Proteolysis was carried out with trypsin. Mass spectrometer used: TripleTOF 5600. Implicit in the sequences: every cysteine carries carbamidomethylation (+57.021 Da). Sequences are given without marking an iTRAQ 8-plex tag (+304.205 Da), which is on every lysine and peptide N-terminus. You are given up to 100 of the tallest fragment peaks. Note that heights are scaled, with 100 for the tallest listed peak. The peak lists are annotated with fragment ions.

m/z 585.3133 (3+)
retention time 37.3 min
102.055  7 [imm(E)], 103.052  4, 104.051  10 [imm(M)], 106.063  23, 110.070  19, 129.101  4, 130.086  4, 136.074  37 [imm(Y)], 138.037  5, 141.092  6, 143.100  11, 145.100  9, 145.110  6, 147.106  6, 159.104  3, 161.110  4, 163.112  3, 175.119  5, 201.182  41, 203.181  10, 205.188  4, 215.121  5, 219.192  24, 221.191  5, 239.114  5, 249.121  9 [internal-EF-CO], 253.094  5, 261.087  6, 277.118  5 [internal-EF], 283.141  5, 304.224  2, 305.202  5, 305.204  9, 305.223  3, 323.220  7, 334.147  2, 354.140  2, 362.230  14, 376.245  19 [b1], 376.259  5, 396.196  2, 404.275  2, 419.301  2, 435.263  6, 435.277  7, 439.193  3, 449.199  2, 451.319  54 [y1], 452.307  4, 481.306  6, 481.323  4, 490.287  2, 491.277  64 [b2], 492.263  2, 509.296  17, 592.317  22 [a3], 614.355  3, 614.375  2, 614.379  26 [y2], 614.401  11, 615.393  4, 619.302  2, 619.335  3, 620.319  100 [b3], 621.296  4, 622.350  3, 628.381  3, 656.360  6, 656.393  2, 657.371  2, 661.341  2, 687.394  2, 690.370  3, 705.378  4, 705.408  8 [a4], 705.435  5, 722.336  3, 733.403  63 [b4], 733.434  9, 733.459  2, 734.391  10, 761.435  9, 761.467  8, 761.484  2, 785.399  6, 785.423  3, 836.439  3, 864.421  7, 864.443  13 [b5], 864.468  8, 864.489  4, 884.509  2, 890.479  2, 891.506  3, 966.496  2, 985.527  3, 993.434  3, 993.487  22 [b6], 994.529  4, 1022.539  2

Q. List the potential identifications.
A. ADELMEFYK
Assignment confidence: 0.99